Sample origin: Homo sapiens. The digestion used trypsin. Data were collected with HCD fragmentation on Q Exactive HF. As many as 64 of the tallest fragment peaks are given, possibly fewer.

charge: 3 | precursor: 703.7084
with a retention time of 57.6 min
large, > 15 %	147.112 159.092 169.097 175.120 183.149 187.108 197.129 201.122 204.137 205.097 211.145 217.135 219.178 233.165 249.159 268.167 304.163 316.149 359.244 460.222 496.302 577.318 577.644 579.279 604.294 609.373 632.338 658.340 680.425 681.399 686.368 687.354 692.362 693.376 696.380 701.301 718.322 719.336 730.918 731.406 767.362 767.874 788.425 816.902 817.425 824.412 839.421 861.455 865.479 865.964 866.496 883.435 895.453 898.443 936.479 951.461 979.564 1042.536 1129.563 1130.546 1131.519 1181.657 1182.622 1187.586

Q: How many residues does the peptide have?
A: Length: 19 residues.

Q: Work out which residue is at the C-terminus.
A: Arginine (R)

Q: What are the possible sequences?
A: PAYQGSNPISDIWAIHALR, near certain, 99%

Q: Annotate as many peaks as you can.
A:
* 159.092 = immonium W
* 169.097 = b2
* 175.120 = y1
* 304.163 = a3
* 359.244 = y3
* 460.222 = b4
* 496.302 = y4
* 609.373 = y5
* 680.425 = y6
* 696.380 = y12^2+
* 701.301 = b7-NH3
* 718.322 = b7
* 788.425 = y14-NH3^2+
* 866.496 = y7
* 979.564 = y8
* 1181.657 = y10

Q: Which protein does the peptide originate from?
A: Hydroxyacid-oxoacid transhydrogenase, mitochondrial (ADHFE1, Q8IWW8), residues 270 to 288.

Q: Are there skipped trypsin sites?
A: Missed cleavages: none.

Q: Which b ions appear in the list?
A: b2, b4 and b7.